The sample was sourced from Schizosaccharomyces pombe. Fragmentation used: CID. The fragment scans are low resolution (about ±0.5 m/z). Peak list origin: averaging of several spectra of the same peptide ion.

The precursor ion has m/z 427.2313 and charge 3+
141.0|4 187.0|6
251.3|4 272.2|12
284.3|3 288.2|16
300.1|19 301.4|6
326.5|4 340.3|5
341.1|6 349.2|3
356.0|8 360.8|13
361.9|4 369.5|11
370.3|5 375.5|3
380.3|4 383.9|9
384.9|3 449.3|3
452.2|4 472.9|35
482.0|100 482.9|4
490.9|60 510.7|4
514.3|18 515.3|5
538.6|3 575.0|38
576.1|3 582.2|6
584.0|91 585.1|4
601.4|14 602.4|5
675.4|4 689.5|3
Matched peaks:
* 272.2 = a2
* 288.2 = y2
* 300.1 = b2
* 301.4 = y5^2
* 340.3 = b5^2
* 360.8 = y6-H2O^2
* 369.5 = y6^2
* 383.9 = b6^2
* 482.0 = y8-H2O^2
* 490.9 = y8^2
* 514.3 = y4
* 515.3 = y4+i
* 575.0 = y9-H2O^2
* 584.0 = y9^2
* 601.4 = y5
* 602.4 = y5+i
Putative peptide: IWELHSPELR (prob. 0.99)
Elemental formula: C59H90N16O16; Theoretical neutral mass: 1278.6721 Da; Backbone bonds with an ion: 6 of 9; Protein match: Uncharacterized protein C725.03 (SPBC725.03, O94322); Residues whose order the peaks leave open: E3-L4, P7-E8, L9-R10